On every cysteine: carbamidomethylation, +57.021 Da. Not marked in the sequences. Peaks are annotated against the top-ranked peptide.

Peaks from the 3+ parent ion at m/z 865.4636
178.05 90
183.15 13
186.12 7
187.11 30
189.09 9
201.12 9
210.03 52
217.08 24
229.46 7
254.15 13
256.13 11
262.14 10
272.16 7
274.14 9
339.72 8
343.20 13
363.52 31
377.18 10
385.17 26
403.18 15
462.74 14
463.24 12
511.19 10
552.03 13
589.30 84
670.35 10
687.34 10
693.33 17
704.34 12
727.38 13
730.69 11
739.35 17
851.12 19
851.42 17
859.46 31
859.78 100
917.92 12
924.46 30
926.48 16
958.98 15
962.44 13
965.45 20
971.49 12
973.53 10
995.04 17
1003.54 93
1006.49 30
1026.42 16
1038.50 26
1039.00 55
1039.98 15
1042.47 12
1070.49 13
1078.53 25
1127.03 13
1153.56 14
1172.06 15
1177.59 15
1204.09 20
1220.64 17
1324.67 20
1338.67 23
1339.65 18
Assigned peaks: 589.30 y5; 704.34 y6; 851.42 y7; 965.45 y8; 1078.53 y9; 1177.59 y10; 1324.67 y11; 1003.54 b18²⁺; 727.38 b7-NH3; 995.04 b18-NH3²⁺; 859.46 prec-H2O³⁺; 859.78 prec-NH3³⁺
Best match: RSSSGLRPSKTLFVINFDAQNTR
Conf.: fairly confident
Chemical formula: C112H184N36O35
Monoisotopic mass: 2593.3725 Da
Precursor mass error: -1.4 ppm
Backbone bonds with an ion: 7 of 22
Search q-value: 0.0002
Precursor neutral mass: 2593.369 Da
Order taken from the database: R1-L12, A19-R23

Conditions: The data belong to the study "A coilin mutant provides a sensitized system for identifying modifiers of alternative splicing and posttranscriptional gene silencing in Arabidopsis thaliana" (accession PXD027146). The biological material was derived from Arabidopsis thaliana. Peptides were produced with trypsin as the protease. Spectra were acquired by HCD fragmentation; the instrument was Q Exactive.